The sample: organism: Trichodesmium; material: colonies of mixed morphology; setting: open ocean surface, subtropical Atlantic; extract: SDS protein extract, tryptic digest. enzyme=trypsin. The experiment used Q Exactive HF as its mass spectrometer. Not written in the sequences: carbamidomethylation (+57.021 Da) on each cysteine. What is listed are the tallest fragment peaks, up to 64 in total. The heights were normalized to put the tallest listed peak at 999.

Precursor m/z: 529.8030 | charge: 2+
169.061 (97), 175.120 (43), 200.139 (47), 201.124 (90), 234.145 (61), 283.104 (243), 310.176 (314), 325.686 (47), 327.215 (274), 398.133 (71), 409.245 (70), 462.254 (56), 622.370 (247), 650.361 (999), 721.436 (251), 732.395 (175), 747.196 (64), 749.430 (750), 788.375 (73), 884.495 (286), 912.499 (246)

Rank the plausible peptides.
AVRPPEVYK (confidence 95%)

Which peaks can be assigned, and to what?
y2 = 310.176, y3 = 409.245, y6 = 732.395, b3 = 327.215, b6 = 650.361, b6^2 = 325.686, b7 = 749.430, b8 = 912.499, a6 = 622.370, a7 = 721.436, a8 = 884.495

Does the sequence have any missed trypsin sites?
Zero missed sites.

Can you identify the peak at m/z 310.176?
The peak at m/z 310.176 is the ion y2, which here means the last 2 residues (YK), charge 1+.

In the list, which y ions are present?
y2, y3 and y6.

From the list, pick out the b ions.
b3, b6, b7 and b8.